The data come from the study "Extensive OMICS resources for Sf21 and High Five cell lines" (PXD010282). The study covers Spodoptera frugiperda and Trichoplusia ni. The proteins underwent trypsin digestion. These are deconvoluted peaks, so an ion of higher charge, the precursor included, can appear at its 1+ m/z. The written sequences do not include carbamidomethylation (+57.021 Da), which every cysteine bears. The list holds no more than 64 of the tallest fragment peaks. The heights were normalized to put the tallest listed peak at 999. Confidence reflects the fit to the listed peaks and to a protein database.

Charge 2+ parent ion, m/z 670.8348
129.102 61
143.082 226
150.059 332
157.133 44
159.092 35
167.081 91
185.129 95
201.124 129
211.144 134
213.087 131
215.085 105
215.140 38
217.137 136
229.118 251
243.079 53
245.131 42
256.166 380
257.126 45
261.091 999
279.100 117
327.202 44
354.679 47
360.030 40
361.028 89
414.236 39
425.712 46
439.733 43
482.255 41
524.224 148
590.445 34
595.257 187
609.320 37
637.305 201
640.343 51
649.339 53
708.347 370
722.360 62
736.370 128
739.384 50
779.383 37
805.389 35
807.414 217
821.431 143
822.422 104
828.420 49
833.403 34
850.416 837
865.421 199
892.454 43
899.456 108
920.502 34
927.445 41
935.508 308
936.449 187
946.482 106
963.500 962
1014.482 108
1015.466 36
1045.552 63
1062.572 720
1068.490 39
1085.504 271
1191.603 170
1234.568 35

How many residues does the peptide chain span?
13 residues long.

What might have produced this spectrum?
AALASGNHQIVEM
Chance of being right: 99%
Alternative assignments: -

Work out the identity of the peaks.
b2 = 143.08; y1 = 150.06; internal AL-CO = 157.13; internal AL = 185.13; internal VE-CO = 201.12; internal VE = 229.12; b3 = 256.17; y2-H2O = 261.09; y2 = 279.10; b4 = 327.20; b5 = 414.24; b9++ = 425.71; b10++ = 482.26; b8 = 722.36; a9 = 822.42; b9-NH3 = 833.40; b9 = 850.42; y8 = 927.45; a10 = 935.51; b10-NH3 = 946.48; b10 = 963.50; y9 = 1014.48; b11-NH3 = 1045.55; b11 = 1062.57; y10-NH3 = 1068.49; y10 = 1085.50; b12 = 1191.60